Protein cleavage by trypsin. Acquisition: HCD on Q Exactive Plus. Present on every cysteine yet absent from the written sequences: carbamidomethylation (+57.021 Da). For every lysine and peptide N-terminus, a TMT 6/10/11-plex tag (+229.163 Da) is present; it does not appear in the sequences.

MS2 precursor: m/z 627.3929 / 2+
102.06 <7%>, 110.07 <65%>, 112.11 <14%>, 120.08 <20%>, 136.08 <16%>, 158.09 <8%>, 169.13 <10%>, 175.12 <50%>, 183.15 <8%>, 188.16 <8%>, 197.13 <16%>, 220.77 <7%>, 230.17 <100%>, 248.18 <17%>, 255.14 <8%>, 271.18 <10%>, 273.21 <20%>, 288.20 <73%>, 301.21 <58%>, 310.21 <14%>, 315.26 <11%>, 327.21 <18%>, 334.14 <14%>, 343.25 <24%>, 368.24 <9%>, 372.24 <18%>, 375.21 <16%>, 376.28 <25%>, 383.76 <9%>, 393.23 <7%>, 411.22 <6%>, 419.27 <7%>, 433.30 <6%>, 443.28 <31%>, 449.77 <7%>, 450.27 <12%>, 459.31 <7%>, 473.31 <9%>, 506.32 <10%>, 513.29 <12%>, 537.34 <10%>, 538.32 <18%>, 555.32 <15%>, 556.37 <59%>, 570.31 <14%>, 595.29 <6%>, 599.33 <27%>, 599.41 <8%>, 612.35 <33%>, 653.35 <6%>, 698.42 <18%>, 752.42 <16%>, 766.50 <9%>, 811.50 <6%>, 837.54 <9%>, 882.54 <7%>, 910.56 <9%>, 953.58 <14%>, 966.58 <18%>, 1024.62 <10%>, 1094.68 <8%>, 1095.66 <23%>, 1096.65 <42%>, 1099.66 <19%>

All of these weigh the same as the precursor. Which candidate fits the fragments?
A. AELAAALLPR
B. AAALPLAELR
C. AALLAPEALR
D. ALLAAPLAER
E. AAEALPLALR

Final answer: B, AAALPLAELR. Counting the matched b and y ions gives 3 for A, 13 for B, 8 for C, 5 for D and 7 for E.

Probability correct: 0.99
Ion assignments: [(230.17, "intact tag"), (288.20, "y2"), (556.37, "b4"), (301.21, "b1"), (175.12, "y1"), (443.28, "b3"), (273.21, "a1"), (698.42, "y6"), (966.58, "b8"), (372.24, "b2"), (953.58, "y9"), (271.18, "y2-NH3"), (766.50, "b6"), (837.54, "b7"), (158.09, "y1-NH3"), (102.06, "E immonium"), (882.54, "y8"), (811.50, "y7"), (411.22, "internal PLAE")]